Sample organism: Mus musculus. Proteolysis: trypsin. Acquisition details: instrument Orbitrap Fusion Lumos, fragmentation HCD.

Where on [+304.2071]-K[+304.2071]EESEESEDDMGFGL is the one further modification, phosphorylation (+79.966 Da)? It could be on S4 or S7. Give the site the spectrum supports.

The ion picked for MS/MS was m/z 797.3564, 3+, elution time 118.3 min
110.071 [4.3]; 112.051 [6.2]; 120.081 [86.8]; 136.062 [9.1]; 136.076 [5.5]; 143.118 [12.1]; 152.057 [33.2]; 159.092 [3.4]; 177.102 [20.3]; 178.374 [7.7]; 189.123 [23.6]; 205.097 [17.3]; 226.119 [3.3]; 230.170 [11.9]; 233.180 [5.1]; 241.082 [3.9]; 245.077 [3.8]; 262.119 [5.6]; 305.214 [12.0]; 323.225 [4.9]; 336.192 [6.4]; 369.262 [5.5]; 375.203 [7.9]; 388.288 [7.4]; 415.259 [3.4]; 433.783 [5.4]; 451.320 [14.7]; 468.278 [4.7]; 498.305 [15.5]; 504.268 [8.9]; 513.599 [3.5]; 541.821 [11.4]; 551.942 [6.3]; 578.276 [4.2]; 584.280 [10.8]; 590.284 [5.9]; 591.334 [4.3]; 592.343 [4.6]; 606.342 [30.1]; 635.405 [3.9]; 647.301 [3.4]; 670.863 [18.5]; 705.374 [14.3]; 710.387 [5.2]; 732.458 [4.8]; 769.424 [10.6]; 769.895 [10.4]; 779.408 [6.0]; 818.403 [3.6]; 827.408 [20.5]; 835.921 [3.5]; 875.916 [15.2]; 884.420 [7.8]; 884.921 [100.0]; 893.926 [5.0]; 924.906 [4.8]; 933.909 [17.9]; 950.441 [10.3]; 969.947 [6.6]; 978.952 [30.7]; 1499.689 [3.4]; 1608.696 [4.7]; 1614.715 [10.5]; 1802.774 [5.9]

It sits on S7: [+304.2071]-K[+304.2071]EESEES[+79.9663]EDDMGFGL. Take b4²⁺ at 541.821, b5²⁺ at 606.342 and b6²⁺ at 670.863: this evidence fits S7 and not S4.

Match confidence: 0.99
Peak identities: [(120.081, "imm(F)"), (177.102, "internal GF-CO"), (189.123, "y2"), (205.097, "internal GF"), (245.077, "internal ED"), (262.119, "internal GFG"), (305.214, "intact tag"), (336.192, "y3"), (369.262, "b1²⁺"), (375.203, "y4-H2O"), (433.783, "b2²⁺"), (498.305, "b3²⁺"), (541.821, "b4²⁺"), (606.342, "b5²⁺"), (670.863, "b6²⁺"), (705.374, "b7-H3PO4²⁺"), (769.895, "b8-H3PO4²⁺"), (827.408, "b9-H3PO4²⁺"), (884.921, "b10-H3PO4²⁺"), (924.906, "b10-H2O²⁺"), (933.909, "b10²⁺"), (950.441, "b11-H3PO4²⁺"), (978.952, "b12-H3PO4²⁺")]